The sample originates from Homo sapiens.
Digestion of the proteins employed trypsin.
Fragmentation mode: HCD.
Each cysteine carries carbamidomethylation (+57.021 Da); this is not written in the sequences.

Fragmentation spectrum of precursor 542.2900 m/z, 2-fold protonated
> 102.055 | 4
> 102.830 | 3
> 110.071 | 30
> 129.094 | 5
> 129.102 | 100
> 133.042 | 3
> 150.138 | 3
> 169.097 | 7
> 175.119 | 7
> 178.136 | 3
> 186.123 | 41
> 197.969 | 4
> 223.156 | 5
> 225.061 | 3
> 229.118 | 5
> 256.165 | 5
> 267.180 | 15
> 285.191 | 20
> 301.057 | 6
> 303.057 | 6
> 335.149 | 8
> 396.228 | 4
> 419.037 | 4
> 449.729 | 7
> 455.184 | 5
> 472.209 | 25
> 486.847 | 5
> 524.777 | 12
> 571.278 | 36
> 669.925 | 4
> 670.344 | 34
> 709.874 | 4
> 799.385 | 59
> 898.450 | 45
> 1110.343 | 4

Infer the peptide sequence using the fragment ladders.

Precursor record: m/z 542.2900 | charge 2+ | neutral mass 1082.565 Da.

y ions: C-terminus first, starting mass water plus a proton (19.018):
y1 175.119: +156.101 = R
y2 335.149: +160.030 = C(+57.02)
y3 472.209: +137.060 = H
y4 571.278: +99.069 = V
y5 670.344: +99.066 = V
y6 799.385: +129.041 = E
y7 898.450: +99.065 = V
Last y ion to MH+: 185.12 = possibly G + K

b ladder, starting at 1.007 for a proton, read from the N-terminus:
b2 186.123: +185.116 = possibly G + K
b3 285.191: +99.068 = V

Partial sequence: [gap 185.116]VEVVHCR.

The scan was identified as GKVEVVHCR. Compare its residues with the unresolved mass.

185.116 = GK (calculated 185.116)
Total: 1082.565 Da calculated, 1082.565 Da from the precursor.

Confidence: 0.99
Fragment annotation:
799.385 y6
898.450 y7
186.123 b2
571.278 y4
670.344 y5
110.071 imm(H)
472.209 y3
285.191 b3
267.180 b3-H2O
335.149 y2
175.119 y1
169.097 b2-NH3
449.729 y7++
229.118 VE internal
455.184 y3-NH3
396.228 b4-H2O
102.055 imm(E)
133.042 imm(C(cam))